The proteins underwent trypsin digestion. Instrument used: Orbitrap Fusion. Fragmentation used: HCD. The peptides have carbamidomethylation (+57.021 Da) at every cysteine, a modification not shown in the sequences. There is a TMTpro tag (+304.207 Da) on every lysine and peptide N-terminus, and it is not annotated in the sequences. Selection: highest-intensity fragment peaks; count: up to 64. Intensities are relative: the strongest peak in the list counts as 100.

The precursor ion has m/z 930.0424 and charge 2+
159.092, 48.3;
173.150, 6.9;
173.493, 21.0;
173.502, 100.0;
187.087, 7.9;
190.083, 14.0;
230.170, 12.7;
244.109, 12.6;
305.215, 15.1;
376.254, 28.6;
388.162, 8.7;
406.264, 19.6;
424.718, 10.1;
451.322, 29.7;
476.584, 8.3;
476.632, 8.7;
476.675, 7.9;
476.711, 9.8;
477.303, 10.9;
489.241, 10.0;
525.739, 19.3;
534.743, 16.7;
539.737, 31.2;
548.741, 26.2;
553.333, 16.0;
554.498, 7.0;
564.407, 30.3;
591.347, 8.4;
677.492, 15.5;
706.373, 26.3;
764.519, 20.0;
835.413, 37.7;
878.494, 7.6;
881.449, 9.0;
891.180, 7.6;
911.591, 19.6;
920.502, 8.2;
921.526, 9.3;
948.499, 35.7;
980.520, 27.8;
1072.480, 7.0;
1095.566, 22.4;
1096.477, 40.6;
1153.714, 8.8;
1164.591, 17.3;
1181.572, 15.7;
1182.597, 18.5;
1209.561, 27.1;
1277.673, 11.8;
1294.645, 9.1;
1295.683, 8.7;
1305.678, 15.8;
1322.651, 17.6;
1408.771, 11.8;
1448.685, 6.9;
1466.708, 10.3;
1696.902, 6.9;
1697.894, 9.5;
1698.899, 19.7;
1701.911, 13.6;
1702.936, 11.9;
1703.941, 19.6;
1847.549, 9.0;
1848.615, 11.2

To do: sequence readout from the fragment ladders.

At charge 2+, a precursor m/z of 930.0424 gives a neutral mass of 1858.070 Da.

y ions: C-terminus first, starting mass water plus a proton (19.018):
y1 451.322: +432.304 = K(+304.21)
y2 564.407: +113.085 = L/I
y3 677.492: +113.085 = L/I
y4 764.519: +87.027 = S
y5 911.591: +147.072 = F
y7 1153.714: +242.123 = a gap that could be E + L/I
End of the y ladder to MH+: 705.36 = an unresolved gap

b ions, from the N-terminus, starting at a proton (1.007):
b1 376.254: +375.247 = A with the terminal +304.21
b2 477.303: +101.049 = T
b3 591.347: +114.044 = N
b4 706.373: +115.026 = D
b5 835.413: +129.040 = E
b6 948.499: +113.086 = L/I
b7 1095.566: +147.067 = F
b8 1182.597: +87.031 = S
b9 1295.683: +113.086 = L/I
b10 1408.771: +113.088 = L/I
The whole peptide (MH+ - H2O) lies 432.30 above the last b ion, matching K(+304.21)

We match the spectrum to ATNDEIFSILK, calculated mass 1858.070 Da. Telling L from I takes more than these masses.

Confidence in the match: 0.99
Interpreted peaks: 451.322 (y1), 564.407 (y2), 677.492 (y3), 764.519 (y4), 911.591 (y5), 1153.714 (y7), 376.254 (b1), 477.303 (b2), 591.347 (b3), 706.373 (b4), 835.413 (b5), 948.499 (b6), 1095.566 (b7), 1182.597 (b8), 1295.683 (b9), 1408.771 (b10), 1164.591 (b8-H2O), 1277.673 (b9-H2O), 920.502 (a6), 921.526 (precursor-NH3 2+), 305.215 (cleaved tag)
Probably co-isolated: TFPLDVGSVVGYSGR, charge 2, m/z 929.50; its peaks: 553.333 (b2), 878.494 (b5), 881.449 (y9), 980.520 (y10), 1305.678 (y13)